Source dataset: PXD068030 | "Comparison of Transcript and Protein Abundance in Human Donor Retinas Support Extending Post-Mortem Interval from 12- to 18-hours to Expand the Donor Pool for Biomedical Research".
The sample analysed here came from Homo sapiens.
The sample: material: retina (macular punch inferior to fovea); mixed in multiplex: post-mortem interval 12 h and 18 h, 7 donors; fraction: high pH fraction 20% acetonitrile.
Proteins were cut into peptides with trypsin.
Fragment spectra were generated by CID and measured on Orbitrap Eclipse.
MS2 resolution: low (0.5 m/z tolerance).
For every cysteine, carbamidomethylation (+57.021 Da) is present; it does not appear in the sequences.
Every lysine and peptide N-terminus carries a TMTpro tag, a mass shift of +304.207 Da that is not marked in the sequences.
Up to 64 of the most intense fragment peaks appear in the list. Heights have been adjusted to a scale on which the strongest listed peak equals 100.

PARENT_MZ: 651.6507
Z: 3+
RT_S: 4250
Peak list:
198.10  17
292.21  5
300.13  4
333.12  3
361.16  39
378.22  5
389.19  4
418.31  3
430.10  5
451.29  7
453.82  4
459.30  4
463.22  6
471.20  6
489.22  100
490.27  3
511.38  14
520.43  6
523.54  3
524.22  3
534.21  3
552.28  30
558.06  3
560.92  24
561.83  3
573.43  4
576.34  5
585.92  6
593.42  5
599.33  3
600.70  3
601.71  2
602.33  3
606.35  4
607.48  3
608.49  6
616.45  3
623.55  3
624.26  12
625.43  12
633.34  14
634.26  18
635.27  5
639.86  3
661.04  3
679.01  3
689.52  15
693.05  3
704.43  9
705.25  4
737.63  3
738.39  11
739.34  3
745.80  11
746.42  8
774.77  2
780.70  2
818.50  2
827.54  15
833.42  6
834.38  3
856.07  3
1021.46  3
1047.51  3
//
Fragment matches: 300.13 y3 | 459.30 b2-H2O | 463.22 y4 | 511.38 b7²⁺ | 560.92 b8²⁺ | 576.34 y5 | 606.35 b3-H2O | 608.49 y12²⁺ | 624.26 b3 | 625.43 b9²⁺ | 633.34 y6 | 689.52 b11²⁺ | 704.43 y7 | 705.25 y7 isotope | 738.39 b4 | 739.34 b4 isotope | 745.80 b12²⁺ | 827.54 b13²⁺ | 833.42 y8 | 834.38 y8 isotope | 1021.46 b7 | 1047.51 y10
Leading candidate: DGFNPADVEAGLYGSH [90%]
Calculated monoisotopic mass: 1951.9237 Da
Precursor error: +3.4 ppm
Intensity explained: 36%
Backbone bonds with an ion: 10 of 15
Source protein: Methanethiol oxidase (SELENBP1, Q13228)
Position in protein: 212-227
Organism: Homo sapiens
Order not shown by the fragments: D1-F3, P5-A6, G14-H16